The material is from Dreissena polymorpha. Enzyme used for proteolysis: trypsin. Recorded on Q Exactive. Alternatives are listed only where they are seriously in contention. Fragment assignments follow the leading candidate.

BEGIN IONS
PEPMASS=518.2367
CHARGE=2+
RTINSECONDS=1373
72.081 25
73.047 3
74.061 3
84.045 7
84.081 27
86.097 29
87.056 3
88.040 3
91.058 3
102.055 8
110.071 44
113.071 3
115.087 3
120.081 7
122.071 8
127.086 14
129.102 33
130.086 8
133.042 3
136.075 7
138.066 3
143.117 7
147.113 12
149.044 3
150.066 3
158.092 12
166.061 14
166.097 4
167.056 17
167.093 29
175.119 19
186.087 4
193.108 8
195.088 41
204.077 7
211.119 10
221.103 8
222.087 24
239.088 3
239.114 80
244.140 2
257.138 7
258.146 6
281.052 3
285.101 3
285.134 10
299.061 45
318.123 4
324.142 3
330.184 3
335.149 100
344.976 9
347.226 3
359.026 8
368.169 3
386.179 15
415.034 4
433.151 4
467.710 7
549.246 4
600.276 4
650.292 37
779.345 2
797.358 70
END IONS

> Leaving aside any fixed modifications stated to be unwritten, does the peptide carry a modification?
Yes, the following: carbamidomethylation on C7.

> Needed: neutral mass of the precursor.
It comes to 1034.459 Da, via (m/z − 1.00728) × 2.

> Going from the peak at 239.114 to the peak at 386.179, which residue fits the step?
Gap of 147.065 observed, consistent with residue mass 147.068 for phenylalanine (F).

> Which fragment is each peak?
y(1) (175.119) | y(2) (335.149) | y(4) (549.246) | y(5) (650.292) | y(6) (797.358) | y(7)^2 (467.710) | b(2) (239.114) | b(3) (386.179) | y(1)-17 (158.092) | y(2)-17 (318.123) | y(3)-17 (433.151) | y(6)-18 (779.345) | b(2)-18 (221.103) | b(3)-18 (368.169) | a(1) (74.061) | a(2) (211.119) | internal-HF-28 (257.138) | internal-HF (285.134) | imm V (72.081) | imm D (88.040) | imm H (110.071) | imm F (120.081) | imm C(cam) (133.042)

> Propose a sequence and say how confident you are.
THFTVDC[+57.0215]R - 0.99